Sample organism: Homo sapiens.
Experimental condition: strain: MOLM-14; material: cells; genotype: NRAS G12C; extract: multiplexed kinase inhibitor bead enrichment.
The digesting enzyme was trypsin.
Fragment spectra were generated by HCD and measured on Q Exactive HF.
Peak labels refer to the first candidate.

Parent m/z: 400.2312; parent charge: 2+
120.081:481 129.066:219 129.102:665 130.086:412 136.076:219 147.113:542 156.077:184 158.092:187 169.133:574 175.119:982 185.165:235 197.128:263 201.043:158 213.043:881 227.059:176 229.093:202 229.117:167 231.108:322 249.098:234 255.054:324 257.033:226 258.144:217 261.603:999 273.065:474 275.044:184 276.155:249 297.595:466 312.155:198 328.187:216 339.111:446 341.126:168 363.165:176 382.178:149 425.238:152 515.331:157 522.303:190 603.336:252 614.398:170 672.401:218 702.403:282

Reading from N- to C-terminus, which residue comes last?
That is lysine (K).

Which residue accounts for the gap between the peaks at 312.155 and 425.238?
gap=113.083; residue=leucine or isoleucine (L/I); residue mass=113.084

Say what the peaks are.
y1-18: 129.10
y1-17: 130.09
y1: 147.11
a2: 169.13
b2: 197.13
y2-18: 258.14
y2: 276.16
b3: 312.16
int. VDL: 328.19
b4: 425.24
y5: 603.34
y6: 702.40

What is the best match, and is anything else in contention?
{"PVDLVEK": 0.99}

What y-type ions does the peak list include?
y1, y2, y5 and y6.

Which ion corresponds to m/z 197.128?
That peak, m/z 197.128, is b2: the first 2 residues (PV), charge 1+.

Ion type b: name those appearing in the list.
b2, b3 and b4.

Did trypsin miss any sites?
Missed cleavages: none.